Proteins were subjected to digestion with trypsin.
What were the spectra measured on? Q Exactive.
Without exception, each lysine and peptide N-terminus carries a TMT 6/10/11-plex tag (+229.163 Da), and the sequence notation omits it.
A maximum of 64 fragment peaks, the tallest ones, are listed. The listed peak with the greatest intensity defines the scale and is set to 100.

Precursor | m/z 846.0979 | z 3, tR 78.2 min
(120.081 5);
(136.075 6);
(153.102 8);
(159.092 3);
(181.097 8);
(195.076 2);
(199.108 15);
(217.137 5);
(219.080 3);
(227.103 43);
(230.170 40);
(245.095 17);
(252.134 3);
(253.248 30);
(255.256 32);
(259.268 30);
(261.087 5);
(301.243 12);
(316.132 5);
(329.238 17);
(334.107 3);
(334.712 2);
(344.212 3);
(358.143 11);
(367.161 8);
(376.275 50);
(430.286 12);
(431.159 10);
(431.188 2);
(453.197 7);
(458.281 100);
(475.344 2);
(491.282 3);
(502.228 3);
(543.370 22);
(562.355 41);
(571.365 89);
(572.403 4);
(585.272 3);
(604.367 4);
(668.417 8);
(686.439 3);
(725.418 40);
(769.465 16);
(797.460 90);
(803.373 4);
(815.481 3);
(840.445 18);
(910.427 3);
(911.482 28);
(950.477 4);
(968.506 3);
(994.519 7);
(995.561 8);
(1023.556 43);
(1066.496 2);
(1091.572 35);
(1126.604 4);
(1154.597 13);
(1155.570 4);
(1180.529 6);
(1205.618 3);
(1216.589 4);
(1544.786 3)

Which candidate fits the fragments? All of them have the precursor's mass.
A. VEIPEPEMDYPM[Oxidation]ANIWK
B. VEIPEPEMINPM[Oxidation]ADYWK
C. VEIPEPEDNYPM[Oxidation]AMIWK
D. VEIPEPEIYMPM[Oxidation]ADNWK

Option B.

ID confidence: 0.99
Interpreted peaks:
mz,ion
136.075,imm. Y
159.092,imm. W
199.108,int PE-CO
219.080,int M[Oxidation]A
227.103,int PE
230.170,whole tag
245.095,int PM[Oxidation]
301.243,a1
316.132,int PM[Oxidation]A
329.238,b1
334.107,int M[Oxidation]AD
358.143,int PEM
376.275,y1
430.286,a2
431.159,int PM[Oxidation]AD
453.197,int PEPE
458.281,b2
543.370,a3
562.355,y2
571.365,b3
585.272,int PEMIN
668.417,b4
725.418,y3
769.465,a5
797.460,b5
840.445,y4
911.482,y5
994.519,y6-CH4SO
995.561,a7
1023.556,b7
1091.572,y7-CH4SO
1126.604,a8
1154.597,b8
1155.570,y7
1205.618,y8-CH4SO